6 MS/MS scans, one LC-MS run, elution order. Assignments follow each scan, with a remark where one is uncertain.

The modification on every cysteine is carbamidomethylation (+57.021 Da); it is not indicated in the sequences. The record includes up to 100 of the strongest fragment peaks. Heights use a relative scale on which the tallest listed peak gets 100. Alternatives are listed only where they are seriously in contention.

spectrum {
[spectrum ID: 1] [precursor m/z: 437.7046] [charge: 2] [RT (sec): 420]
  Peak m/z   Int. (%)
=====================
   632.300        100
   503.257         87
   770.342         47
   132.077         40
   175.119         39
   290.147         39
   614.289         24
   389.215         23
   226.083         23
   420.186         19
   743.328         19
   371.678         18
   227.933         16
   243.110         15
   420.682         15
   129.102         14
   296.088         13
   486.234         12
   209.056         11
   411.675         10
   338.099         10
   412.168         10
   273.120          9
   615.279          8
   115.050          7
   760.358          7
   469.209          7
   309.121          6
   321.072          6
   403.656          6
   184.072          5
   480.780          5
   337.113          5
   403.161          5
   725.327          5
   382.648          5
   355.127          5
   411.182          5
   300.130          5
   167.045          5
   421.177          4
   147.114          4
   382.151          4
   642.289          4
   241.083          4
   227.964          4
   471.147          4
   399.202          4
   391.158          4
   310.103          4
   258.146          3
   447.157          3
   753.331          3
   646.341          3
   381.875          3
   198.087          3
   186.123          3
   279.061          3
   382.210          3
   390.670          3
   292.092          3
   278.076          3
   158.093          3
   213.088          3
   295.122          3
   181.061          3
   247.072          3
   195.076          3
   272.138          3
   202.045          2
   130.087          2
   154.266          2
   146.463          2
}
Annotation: [(175.12, "y1 +R"), (290.15, "y2 +D"), (389.22, "y3 +V"), (503.26, "y4 +N"), (632.30, "y5 +E"), (760.36, "y6 +Q"), (243.11, "b2 +NQ"), (158.09, "y1-NH3"), (272.14, "y2-H2O"), (273.12, "y2-NH3"), (486.23, "y4-NH3"), (614.29, "y5-H2O"), (615.28, "y5-NH3"), (743.33, "y6-NH3"), (371.68, "y6-H2O^2"), (226.08, "b2-NH3"), (355.13, "b3-NH3")]
Plausible peptides:
1. NQENVDR, secure
Elemental formula: C33H55N13O15
Monoisotopic mass: 873.3941 Da
Error: +0.7 ppm
Share of listed intensity explained: 53%
Observed mass: 873.395 Da
Residues whose order the peaks leave open: none

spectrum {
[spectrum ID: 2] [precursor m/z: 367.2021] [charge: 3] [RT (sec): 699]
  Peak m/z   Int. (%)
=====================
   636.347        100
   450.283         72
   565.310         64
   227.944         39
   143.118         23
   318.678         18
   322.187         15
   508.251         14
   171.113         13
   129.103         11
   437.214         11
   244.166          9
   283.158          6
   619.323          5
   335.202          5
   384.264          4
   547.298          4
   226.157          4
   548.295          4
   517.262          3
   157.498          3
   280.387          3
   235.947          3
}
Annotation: nothing assigned
Plausible peptides: not identified
Observed mass: 1098.584 Da

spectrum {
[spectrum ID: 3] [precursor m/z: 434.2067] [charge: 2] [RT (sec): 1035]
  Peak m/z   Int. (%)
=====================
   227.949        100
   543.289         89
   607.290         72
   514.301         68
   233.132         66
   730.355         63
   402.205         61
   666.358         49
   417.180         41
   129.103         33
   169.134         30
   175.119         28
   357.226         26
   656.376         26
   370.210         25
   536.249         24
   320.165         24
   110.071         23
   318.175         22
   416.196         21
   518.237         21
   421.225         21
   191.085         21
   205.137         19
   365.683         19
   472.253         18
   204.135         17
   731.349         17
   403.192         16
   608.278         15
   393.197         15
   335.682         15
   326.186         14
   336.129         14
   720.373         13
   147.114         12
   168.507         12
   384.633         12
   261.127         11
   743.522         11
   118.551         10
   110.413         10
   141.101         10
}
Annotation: [(175.12, "y1 +R"), (421.23, "y3 +VM[Oxidation]"), (536.25, "y4 +D"), (607.29, "y5 +A"), (720.37, "y6 +L"), (261.13, "b2 +M[Oxidation]L"), (357.23, "y3-CH4SO"), (472.25, "y4-CH4SO"), (518.24, "y4-H2O"), (543.29, "y5-CH4SO"), (656.38, "y6-CH4SO"), (233.13, "a2"), (402.21, "parent-CH4SO^2")]
Plausible peptides:
1. M[Oxidation]LADVM[Oxidation]R, probable
Elemental formula: C34H62N10O12S2
Monoisotopic mass: 866.3990 Da
Error: -0.2 ppm
Share of listed intensity explained: 38%
Observed mass: 866.399 Da
Residues whose order the peaks leave open: V5-M6

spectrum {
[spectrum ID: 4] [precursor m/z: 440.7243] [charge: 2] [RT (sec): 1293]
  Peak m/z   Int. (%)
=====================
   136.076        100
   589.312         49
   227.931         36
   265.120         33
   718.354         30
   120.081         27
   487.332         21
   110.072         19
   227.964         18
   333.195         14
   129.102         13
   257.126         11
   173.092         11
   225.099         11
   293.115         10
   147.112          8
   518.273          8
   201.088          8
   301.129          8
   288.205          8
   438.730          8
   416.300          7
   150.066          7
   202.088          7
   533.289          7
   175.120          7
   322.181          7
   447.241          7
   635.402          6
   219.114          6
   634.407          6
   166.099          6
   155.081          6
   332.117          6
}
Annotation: nothing assigned
Plausible peptides: none found
Observed mass: 879.434 Da

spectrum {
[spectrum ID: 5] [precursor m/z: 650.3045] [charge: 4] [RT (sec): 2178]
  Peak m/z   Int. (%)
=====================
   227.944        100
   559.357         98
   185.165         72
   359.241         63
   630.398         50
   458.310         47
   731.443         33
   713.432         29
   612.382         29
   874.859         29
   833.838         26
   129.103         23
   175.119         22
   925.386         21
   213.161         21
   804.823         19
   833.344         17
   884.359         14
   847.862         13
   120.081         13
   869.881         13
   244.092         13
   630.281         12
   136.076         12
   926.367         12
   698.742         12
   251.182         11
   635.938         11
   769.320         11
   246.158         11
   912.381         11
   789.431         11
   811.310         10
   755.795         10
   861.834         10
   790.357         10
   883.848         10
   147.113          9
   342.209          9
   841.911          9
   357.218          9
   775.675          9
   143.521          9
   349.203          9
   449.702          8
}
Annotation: nothing assigned
Plausible peptides: unassigned
Observed mass: 2597.189 Da

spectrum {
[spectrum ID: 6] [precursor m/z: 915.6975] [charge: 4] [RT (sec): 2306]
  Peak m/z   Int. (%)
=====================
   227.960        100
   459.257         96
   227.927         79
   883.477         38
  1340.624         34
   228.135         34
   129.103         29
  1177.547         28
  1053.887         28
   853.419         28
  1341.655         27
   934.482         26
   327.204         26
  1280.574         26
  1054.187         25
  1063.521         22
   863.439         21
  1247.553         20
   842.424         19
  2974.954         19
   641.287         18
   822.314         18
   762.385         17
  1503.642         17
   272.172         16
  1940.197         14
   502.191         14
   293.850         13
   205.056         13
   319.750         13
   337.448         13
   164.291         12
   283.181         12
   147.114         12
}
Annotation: nothing assigned
Plausible peptides: no confident match
Observed mass: 3658.761 Da

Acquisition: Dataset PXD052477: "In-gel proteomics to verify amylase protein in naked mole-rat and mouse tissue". The study covers Mus musculus and Heterocephalus glaber. Sample conditions: extract: in-gel tryptic digest. Enzymatic digestion was performed using trypsin. Spectra were acquired by HCD fragmentation; the instrument was Orbitrap Exploris 480.